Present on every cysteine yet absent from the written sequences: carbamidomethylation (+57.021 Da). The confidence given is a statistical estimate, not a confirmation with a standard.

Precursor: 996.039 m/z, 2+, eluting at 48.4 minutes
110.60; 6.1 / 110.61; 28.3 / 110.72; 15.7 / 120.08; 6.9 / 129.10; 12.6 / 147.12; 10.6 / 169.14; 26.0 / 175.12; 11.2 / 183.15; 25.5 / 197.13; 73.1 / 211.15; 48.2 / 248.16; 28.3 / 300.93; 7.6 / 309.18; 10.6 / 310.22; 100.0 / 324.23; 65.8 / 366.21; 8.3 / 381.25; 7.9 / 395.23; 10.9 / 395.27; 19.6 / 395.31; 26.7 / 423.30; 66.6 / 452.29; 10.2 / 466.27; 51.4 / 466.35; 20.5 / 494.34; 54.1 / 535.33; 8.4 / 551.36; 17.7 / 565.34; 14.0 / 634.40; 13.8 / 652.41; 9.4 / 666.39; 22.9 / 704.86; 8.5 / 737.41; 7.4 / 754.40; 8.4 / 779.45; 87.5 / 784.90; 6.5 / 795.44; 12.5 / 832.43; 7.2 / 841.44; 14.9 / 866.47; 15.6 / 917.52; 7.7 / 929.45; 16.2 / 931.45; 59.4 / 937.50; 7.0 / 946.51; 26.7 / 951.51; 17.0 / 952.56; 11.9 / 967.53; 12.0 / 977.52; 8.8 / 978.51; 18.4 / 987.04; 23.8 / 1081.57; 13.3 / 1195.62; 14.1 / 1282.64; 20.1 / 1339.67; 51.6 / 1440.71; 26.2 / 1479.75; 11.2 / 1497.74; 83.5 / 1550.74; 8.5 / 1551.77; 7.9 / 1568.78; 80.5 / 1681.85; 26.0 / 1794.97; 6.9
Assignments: 147.12 y1; 248.16 y2; 395.23 y3; 466.27 y4; 565.34 y5; 666.39 y6; 795.44 y7; 866.47 y8; 967.53 y9; 1081.57 y10; 1195.62 y11; 1282.64 y12; 1339.67 y13; 1440.71 y14; 1497.74 y15; 1568.78 y16; 784.90 y16^2+; 1681.85 y17; 841.44 y17^2+; 946.51 y19^2+; 197.13 b2; 310.22 b3; 423.30 b4; 494.34 b5; 551.36 b6; 652.41 b7; 129.10 y1-H2O; 832.43 y17-H2O^2+; 937.50 y19-H2O^2+; 634.40 b7-H2O; 169.14 a2; 466.35 a5; 987.04 p-H2O^2+; 183.15 int PI-CO; 211.15 int PI; 324.23 int PII; 395.27 int PIIA; 452.29 int PIIAG; 120.08 imm(F)
Ranking: {"VPIIAGTGSNNTAETVAFTK": 0.99}
Modifications: none; Explained intensity: 73%; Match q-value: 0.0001; Taxon: Carnobacterium divergens; Precursor neutral mass: 1990.063 Da

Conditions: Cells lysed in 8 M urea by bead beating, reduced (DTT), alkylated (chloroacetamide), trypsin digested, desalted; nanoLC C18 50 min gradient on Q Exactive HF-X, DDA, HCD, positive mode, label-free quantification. Sample conditions: material: bacterial cells; medium: meat simulation medium; time: exponential growth phase. Cleavage enzyme: trypsin. Instrument: Q Exactive HF-X (fragmentation by HCD).